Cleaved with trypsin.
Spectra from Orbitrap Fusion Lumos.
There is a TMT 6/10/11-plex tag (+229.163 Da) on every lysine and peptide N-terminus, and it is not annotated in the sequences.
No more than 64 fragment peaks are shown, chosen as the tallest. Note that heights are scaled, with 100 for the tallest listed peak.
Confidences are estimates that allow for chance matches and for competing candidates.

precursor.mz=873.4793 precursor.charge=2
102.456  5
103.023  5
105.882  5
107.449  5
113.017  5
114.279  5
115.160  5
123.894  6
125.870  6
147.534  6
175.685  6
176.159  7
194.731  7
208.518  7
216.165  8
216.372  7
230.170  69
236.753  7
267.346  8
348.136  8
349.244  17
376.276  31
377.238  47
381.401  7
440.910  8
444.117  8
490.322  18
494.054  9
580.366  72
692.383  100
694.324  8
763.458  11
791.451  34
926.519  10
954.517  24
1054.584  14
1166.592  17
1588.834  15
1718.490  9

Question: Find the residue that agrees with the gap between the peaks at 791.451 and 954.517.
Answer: Delta = 163.066; match: tyrosine (Y) (residue mass 163.063).

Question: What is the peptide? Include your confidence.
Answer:
- FLSDVYPDGFK, probability 0.99

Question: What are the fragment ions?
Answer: y1 (376.276), y3 (580.366), y7 (1054.584), b1 (377.238), b2 (490.322), b4 (692.383), b5 (791.451), b6 (954.517), b8 (1166.592), a1 (349.244), a5 (763.458), a6 (926.519), cleaved tag (230.170)